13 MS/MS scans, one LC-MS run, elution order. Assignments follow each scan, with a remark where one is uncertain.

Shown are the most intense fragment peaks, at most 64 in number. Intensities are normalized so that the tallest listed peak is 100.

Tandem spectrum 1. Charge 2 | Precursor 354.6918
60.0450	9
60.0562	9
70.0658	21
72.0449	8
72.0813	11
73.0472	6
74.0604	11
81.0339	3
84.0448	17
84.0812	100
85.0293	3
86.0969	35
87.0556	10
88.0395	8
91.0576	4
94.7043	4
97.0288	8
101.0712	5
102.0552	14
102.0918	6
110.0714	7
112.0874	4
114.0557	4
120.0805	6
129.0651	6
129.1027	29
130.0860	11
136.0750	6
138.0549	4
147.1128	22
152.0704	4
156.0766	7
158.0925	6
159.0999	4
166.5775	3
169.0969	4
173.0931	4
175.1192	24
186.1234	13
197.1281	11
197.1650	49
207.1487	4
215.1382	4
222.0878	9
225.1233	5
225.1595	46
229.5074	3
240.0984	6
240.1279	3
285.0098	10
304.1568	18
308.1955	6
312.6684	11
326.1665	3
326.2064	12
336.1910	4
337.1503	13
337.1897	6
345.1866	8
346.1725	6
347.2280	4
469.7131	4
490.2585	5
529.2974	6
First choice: unidentified
Precursor neutral mass: 707.369 Da

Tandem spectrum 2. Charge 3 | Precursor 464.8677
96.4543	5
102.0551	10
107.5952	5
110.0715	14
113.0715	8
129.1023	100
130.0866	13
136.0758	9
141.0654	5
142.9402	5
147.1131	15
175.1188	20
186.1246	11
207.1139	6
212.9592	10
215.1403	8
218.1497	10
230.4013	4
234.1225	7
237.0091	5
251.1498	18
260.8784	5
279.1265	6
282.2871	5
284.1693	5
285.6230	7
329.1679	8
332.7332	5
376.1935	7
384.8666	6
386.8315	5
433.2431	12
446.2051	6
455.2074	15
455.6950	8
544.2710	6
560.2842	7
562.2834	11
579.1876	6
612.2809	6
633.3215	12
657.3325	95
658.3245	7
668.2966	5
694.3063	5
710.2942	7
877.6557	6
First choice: not identified
Precursor neutral mass: 1391.581 Da

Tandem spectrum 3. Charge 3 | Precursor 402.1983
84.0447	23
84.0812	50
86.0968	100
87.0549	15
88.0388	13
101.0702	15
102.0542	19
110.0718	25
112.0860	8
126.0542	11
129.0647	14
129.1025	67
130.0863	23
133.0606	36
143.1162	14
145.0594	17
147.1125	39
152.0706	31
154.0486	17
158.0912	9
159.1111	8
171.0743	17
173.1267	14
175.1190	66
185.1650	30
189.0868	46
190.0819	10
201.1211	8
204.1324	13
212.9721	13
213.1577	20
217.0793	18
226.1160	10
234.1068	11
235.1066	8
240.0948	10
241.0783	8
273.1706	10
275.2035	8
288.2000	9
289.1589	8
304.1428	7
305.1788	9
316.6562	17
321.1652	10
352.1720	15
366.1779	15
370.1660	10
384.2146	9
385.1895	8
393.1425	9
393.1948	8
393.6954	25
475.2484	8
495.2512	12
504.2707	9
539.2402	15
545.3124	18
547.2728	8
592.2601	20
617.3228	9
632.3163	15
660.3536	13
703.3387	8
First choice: no reliable match
Precursor neutral mass: 1203.573 Da

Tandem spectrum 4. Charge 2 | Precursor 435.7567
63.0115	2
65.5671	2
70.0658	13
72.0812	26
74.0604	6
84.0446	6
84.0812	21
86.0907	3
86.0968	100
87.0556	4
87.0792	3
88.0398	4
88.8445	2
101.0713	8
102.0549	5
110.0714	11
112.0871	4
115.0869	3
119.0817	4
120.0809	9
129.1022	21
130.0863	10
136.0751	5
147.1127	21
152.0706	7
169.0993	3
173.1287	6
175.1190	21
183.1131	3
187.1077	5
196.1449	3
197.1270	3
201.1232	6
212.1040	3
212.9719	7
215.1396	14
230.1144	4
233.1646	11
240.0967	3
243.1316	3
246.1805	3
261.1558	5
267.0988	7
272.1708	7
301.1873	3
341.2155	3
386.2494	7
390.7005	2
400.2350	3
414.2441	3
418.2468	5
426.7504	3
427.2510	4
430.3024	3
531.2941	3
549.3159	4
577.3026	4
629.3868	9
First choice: no reliable match
Precursor neutral mass: 869.499 Da

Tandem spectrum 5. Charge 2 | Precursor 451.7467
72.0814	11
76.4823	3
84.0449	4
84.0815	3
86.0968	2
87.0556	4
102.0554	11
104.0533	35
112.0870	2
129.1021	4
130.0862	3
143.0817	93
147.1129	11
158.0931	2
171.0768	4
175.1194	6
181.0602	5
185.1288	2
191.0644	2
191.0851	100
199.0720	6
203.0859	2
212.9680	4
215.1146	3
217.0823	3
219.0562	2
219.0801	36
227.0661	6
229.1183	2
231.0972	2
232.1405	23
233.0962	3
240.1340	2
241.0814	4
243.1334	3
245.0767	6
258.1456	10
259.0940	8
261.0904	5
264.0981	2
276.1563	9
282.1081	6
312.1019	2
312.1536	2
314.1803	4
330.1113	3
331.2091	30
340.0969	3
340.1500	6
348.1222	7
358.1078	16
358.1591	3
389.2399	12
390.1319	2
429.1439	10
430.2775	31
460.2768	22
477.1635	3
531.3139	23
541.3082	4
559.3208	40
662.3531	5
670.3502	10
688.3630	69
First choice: EELAALEK
Confidence: probable, 95%
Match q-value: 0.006
Precursor neutral mass: 901.479 Da
Identified fragments:
84.0449: imm(E-H2O)
84.0815: imm(K-NH3)
86.0968: imm(L/I)
102.0554: a1
129.1021: y1-H2O
130.0862: y1-NH3
147.1129: y1
231.0972: a2
241.0814: b2-H2O
258.1456: y2-H2O
259.0940: b2
276.1563: y2
389.2399: y3
460.2768: y4
531.3139: y5

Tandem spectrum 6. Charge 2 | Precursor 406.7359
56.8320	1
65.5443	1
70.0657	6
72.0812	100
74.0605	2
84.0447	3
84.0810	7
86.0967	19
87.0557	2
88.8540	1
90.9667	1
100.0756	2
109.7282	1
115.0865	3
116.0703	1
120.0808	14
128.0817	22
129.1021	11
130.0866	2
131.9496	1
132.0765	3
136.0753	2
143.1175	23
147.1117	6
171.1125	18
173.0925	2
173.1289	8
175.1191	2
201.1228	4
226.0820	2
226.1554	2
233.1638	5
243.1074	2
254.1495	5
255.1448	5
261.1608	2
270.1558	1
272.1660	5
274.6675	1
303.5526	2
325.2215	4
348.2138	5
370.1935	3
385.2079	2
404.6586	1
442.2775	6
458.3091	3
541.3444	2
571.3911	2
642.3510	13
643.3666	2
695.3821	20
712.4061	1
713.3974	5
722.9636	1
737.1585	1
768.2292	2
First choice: no confident match
Precursor neutral mass: 811.457 Da

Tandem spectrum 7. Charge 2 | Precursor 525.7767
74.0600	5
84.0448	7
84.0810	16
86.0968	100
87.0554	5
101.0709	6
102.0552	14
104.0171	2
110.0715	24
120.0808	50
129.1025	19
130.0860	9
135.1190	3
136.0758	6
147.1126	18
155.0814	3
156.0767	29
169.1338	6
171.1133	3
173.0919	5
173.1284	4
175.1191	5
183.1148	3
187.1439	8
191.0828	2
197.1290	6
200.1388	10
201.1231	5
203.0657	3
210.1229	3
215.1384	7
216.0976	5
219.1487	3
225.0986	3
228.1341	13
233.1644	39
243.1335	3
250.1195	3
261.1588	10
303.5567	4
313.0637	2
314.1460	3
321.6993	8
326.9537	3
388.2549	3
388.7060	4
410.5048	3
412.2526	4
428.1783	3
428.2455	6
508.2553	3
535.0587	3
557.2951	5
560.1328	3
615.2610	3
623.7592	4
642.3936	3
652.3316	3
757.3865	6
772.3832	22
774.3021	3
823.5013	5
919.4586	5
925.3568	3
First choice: TVINEPSYK
Confidence: possible, 40%
Precursor neutral mass: 1049.539 Da
Identified fragments:
74.0600: a1
84.0448: imm(E-H2O)
84.0810: imm(K-NH3)
86.0968: imm(L/I)
87.0554: imm(N)
102.0552: imm(E)
129.1025: y1-H2O
130.0860: y1-NH3
136.0758: imm(Y)
147.1126: y1
173.1284: a2
183.1148: b2-H2O
201.1231: b2
428.1783: NEPS internal
428.2455: b4
557.2951: b5

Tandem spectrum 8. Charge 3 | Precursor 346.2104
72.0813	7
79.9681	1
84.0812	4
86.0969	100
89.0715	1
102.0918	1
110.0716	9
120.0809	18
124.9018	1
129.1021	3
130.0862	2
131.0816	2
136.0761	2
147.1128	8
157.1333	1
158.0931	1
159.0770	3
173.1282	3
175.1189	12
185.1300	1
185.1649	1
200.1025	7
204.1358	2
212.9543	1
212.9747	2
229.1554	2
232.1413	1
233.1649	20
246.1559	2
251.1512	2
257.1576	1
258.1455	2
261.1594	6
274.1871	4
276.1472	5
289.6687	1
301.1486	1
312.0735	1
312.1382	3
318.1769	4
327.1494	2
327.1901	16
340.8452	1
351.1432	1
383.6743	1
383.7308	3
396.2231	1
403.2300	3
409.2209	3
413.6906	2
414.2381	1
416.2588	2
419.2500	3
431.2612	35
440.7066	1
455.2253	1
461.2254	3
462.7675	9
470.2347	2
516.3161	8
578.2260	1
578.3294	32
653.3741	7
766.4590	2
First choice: RNLHNVKR
Confidence: possible, 50%
Precursor neutral mass: 1035.609 Da
Identified fragments:
72.0813: imm(V)
86.0969: imm(L/I)
110.0716: imm(H)
136.0761: b2 2+
158.0931: y1-NH3
175.1189: y1
327.1901: y5 2+
383.7308: y6 2+
516.3161: y4
653.3741: y5
766.4590: y6

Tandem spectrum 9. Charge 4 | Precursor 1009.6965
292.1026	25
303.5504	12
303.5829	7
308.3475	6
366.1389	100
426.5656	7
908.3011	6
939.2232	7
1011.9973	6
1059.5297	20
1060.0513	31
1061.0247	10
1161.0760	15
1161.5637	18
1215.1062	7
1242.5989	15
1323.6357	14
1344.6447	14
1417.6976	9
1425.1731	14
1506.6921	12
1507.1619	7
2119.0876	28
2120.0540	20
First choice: not identified
Precursor neutral mass: 4034.757 Da

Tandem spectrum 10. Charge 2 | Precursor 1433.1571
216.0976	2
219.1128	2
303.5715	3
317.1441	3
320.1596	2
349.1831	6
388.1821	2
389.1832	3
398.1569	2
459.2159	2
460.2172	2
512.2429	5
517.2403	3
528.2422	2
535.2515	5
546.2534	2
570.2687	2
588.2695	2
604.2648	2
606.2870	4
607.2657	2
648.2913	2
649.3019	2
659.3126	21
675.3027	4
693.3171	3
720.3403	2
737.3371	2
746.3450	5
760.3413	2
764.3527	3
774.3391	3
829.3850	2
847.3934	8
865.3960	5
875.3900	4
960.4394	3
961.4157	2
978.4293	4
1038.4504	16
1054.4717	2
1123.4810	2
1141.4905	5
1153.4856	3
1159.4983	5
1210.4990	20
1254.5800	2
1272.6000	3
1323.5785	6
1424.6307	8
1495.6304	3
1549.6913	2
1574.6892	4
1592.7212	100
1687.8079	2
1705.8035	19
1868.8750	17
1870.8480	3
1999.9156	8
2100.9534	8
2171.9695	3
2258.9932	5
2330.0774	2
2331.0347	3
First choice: unassigned
Precursor neutral mass: 2864.300 Da
Part of the spectrum fits: AFTSQASATMYLPATIGDYTDFYSSR, charge 2, m/z 1432.65; its peaks: b2 219.1128, b3 320.1596, y3 349.1831, y4 512.2429, b5 535.2515, b6 606.2870, y5 659.3126, b7 693.3171, b8 764.3527, y6 774.3391, y7 875.3900, y8 1038.4504, y9 1153.4856, y10 1210.4990, b12 1272.6000, y11 1323.5785, y12 1424.6307, y14 1592.7212, y15 1705.8035, y16 1868.8750, y17 1999.9156, y18 2100.9534, y21 2330.0774

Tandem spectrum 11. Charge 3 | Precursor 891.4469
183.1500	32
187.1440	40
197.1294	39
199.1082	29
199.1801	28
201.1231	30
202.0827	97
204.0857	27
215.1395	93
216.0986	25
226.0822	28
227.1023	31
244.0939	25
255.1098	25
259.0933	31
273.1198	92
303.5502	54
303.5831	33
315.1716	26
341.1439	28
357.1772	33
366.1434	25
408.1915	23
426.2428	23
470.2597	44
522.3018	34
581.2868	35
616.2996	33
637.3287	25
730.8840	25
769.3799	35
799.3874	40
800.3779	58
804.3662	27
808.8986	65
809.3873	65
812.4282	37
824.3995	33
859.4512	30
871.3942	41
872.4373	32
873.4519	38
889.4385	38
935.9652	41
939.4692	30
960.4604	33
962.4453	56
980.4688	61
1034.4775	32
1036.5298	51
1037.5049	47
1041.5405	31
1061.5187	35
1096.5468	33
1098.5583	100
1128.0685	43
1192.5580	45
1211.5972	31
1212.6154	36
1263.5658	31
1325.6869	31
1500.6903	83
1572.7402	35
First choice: no peptide assigned
Precursor neutral mass: 2671.319 Da

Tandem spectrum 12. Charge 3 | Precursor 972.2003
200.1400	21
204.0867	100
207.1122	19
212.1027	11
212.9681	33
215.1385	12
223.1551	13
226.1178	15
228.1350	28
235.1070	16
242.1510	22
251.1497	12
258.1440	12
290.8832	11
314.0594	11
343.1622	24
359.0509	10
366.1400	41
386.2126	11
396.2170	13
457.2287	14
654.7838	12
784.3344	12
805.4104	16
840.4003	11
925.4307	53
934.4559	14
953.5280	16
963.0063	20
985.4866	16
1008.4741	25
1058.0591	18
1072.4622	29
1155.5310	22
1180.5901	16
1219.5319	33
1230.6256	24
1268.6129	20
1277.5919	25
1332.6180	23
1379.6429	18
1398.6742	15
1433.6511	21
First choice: no reliable match
Precursor neutral mass: 2913.579 Da

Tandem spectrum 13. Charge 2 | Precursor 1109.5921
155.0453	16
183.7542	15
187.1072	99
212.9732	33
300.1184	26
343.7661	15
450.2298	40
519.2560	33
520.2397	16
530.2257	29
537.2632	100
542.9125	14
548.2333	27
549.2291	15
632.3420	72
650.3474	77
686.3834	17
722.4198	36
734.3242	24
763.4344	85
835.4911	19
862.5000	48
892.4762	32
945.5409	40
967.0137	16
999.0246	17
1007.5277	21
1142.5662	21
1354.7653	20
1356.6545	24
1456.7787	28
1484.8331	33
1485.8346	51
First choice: unknown
Precursor neutral mass: 2217.170 Da

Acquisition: Biological source: Bos taurus. Experimental condition: strain: German Holstein; material: kidney cortex and medulla; medium: total mixed ration, 15% crude protein. Enzyme: trypsin. Instrument: Q Exactive HF.